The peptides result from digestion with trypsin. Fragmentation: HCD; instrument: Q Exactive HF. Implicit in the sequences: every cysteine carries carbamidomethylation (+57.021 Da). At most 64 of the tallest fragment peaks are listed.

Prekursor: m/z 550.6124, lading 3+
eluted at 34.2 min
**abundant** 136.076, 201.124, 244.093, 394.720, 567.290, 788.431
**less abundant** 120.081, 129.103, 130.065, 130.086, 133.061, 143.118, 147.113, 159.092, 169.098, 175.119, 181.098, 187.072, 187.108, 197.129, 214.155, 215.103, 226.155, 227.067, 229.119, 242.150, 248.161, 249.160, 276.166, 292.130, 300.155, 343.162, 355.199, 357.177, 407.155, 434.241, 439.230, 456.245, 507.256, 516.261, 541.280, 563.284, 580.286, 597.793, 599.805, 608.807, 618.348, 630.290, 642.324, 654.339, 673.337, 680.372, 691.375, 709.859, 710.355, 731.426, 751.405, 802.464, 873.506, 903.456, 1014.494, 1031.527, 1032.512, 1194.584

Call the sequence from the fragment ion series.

Converting the precursor at m/z 550.6124 (3+) to neutral mass gives 1648.815 Da.

y-ion ladder, read starting at the C-terminus, from H2O plus a proton (19.018):
y1 147.113: +128.095 = K
y2 248.161: +101.048 = T
y3 434.241: +186.080 = W
y4 563.284: +129.043 = E
y5 691.375: +128.091 = K
y6 788.431: +97.056 = P
y7 903.456: +115.025 = D
y8 1031.527: +128.071 = Q
y9 1194.584: +163.057 = Y
Subtract the last y ion from the whole peptide (MH+): 455.24 = a gap of unknown composition

Reading from the N-terminal end, the b series starts at a proton (1.007):
b2 215.103: +214.096 = possibly D + V
b3 343.162: +128.059 = Q
b4 456.245: +113.083 = L/I

That gives <214.096>QLYQDPKEWTK; these steps do not settle the rest. I and L are not distinguished.

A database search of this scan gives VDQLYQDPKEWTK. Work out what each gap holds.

- VD: calculated 214.095, observed 214.096
Calculated mass 1648.810 Da; observed 1648.815 Da.

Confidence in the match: near certain
Peak identities: y1-H2O = 129.103, y1-NH3 = 130.086, imm. Y = 136.076, y1 = 147.113, imm. W = 159.092, a2 = 187.108, internal QL-CO = 214.155, b2 = 215.103, internal PK = 226.155, internal QL = 242.150, internal DQ = 244.093, y2 = 248.161, internal YQ = 292.130, b3 = 343.162, internal PKE = 355.199, internal DQL = 357.177, y6²⁺ = 394.720, internal YQD = 407.155, y3 = 434.241, b4 = 456.245, y8-H2O²⁺ = 507.256, y8²⁺ = 516.261, internal PKEW = 541.280, y4 = 563.284, y9²⁺ = 597.793, internal PKEWT = 642.324, y10²⁺ = 654.339, y5 = 691.375, y11-NH3²⁺ = 709.859, y11-NH3²⁺ M+1 = 710.355, y6 = 788.431, y7 = 903.456, y8-NH3 = 1014.494, y8 = 1031.527, y9 = 1194.584